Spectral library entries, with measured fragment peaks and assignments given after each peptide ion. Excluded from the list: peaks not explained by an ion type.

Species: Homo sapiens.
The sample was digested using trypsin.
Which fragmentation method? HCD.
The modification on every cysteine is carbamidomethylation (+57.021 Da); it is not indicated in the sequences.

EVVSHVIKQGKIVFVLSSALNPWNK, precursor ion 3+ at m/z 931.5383
129.103 12 y1-H2O
201.125 25 a2
219.151 8 int VF-CO
225.100 8 int SH
229.120 24 b2
247.146 12 int VF
256.146 8 int PW-CO
261.157 27 y2
284.141 13 int PW
324.169 14 int VSH
398.184 15 int NPW
447.237 9 y3
524.287 10 a5
527.266 13 y4-NH3
534.270 22 b5-H2O
544.291 100 y4
552.281 22 b5
594.352 8 b11-H2O++
603.357 20 b11++
633.336 10 b6-H2O
641.310 7 y5-NH3
650.895 24 b12-H2O++
658.334 28 y5
659.900 34 b12++
700.427 13 b13-H2O++
700.928 14 b13-H2O++ iso1
709.434 45 b13++
746.423 9 b7-H2O
764.434 28 b7
771.419 20 y6
773.963 12 b14-H2O++
782.969 32 b14++
823.498 11 b15-H2O++
832.503 45 b15++
842.456 20 y7
880.038 8 b16-H2O++
889.046 36 b16++
925.870 9 parent-NH3+++
929.490 33 y8
1011.599 12 b19++
1016.522 71 y9
1068.142 10 b20++
1125.158 16 b21++
1125.663 29 b21++ iso1
1129.607 58 y10
1228.677 26 y11
1375.747 28 y12
1474.809 11 y13
Confidence in the match: high, 99%